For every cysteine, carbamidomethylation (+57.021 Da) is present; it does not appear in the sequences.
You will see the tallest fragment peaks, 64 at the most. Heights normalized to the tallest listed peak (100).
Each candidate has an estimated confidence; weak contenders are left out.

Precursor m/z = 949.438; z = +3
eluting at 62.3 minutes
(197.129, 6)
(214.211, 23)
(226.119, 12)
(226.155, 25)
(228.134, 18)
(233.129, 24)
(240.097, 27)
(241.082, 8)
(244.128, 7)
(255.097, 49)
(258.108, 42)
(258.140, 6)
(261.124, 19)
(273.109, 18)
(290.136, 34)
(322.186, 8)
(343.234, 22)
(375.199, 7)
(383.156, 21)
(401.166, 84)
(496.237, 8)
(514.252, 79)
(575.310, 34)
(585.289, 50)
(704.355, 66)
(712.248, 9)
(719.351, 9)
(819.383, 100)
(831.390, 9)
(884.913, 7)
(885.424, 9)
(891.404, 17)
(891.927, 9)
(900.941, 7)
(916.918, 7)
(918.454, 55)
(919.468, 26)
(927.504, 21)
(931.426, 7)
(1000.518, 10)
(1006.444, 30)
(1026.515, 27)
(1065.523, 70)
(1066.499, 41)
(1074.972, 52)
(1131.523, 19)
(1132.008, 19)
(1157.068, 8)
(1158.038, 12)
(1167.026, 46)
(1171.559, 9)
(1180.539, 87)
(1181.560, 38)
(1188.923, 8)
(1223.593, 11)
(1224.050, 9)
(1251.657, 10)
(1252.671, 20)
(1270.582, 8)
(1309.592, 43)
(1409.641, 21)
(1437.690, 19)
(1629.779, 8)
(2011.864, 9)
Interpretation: (ac)-TEQLAIHSNEEDKEDFVDESIAER (prob. 0.99)
Monoisotopic mass: 2845.2890 Da | Protein: Mitochondrial import receptor subunit TOM22 homolog (DPMN_032865, A0A9D4M4K8) | Location: 2-25 | Observed mass: 2845.292 Da | Residues the ladder does not order: T1-E2, S8-D12, S20-I21, A22-R24
Explained peaks: 240.097 = EQ-H2O internal | 244.128 = DK internal | 255.097 = b2-H2O | 258.108 = EQ internal | 273.109 = b2 | 322.186 = AIH internal | 375.199 = y3 | 383.156 = b3-H2O | 401.166 = b3 | 496.237 = b4-H2O | 514.252 = b4 | 575.310 = y5 | 585.289 = b5 | 704.355 = y6 | 719.351 = y12++ | 819.383 = y7 | 891.404 = b15++ | 918.454 = y8 | 1006.444 = y17++ | 1065.523 = y9 | 1074.972 = y18++ | 1131.523 = y19++ | 1158.038 = y20-H2O++ | 1167.026 = y20++ | 1180.539 = y10 | 1223.593 = y21++ | 1309.592 = y11 | 1409.641 = b12 | 1437.690 = y12 | 2011.864 = y17

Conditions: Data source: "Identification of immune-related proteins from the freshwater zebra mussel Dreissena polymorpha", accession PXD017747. The sample comes from Dreissena polymorpha. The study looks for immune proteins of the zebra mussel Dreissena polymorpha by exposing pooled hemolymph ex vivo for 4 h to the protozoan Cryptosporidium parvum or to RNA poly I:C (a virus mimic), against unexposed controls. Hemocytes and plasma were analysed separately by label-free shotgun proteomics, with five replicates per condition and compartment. Proteolysis was carried out with trypsin. Which instrument? Q Exactive HF.